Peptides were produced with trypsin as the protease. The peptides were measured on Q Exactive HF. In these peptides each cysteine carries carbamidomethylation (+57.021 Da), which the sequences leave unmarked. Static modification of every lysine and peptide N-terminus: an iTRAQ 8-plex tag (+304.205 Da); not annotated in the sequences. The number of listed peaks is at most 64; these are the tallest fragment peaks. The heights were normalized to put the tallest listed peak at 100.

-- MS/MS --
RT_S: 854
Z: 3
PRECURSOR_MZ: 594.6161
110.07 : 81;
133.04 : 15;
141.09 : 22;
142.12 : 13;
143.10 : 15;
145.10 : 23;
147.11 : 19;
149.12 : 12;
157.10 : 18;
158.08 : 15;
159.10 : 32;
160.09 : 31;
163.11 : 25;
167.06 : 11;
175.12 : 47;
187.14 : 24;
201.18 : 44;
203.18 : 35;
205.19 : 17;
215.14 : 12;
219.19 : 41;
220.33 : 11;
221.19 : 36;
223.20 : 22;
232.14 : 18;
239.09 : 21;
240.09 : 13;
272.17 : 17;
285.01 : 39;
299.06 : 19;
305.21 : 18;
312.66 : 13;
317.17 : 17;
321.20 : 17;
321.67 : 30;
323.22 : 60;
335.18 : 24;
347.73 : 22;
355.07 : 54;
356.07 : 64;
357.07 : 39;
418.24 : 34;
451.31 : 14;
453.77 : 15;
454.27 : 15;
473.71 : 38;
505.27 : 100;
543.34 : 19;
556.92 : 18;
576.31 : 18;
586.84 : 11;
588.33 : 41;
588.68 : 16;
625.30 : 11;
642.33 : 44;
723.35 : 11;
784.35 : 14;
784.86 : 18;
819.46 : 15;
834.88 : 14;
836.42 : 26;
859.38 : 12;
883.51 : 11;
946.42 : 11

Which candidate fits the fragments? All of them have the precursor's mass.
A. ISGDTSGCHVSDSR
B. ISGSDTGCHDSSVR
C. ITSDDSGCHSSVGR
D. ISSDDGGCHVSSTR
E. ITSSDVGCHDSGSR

C; ITSDDSGCHSSVGR. Matches among the b and y ions: 1 for A, 1 for B, 10 for C, 1 for D and 2 for E.

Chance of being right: 99%
Peaks accounted for: imm H at 110.07, imm C(cam) at 133.04, y_1 at 175.12, y_2 at 232.14, y_6-H2O++ at 312.66, y_6++ at 321.67, y_4 at 418.24, y_9++ at 473.71, y_5 at 505.27, y_6-NH3 at 625.30, y_6 at 642.33, y_7-H2O at 784.35, b_5 at 836.42, y_8 at 859.38, y_9 at 946.42